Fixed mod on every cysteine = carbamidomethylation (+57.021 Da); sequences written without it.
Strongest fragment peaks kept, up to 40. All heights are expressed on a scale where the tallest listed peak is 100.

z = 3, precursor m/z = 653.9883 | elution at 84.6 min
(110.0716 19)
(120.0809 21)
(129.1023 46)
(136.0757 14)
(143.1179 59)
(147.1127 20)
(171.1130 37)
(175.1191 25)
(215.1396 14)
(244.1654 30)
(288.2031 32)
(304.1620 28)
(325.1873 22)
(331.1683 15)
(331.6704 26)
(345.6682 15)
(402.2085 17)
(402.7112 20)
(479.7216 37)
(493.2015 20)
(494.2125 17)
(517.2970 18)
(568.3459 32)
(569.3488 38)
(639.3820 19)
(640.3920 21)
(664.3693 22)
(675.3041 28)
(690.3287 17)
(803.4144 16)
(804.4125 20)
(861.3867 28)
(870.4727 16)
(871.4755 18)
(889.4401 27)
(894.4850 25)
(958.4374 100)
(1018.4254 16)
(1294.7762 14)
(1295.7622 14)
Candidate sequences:
* FKEAVDAAGIPWQQDER (confidence 90%)
Precursor error: -2.8 ppm | Matched intensity: 29% | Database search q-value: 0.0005 | Protein match: Threonine synthase (DPMN_168137, A0A9D4F523) | Precursor neutral mass: 1958.943 Da
Annotation: y1 at 175.1191 | y2 at 304.1620 | y5 at 675.3041 | y6 at 861.3867 | y7 at 958.4374 | y7^2 at 479.7216 | b9 at 889.4401 | imm F at 120.0809

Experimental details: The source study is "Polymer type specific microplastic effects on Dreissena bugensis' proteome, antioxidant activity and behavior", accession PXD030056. The sample material stems from Dreissena rostriformis bugensis. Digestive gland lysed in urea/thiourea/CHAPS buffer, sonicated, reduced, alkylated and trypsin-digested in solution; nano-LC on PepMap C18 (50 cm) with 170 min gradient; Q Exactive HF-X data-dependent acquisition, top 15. The sample: material: digestive gland. Digestion was done with trypsin. MS/MS acquired on Q Exactive HF-X.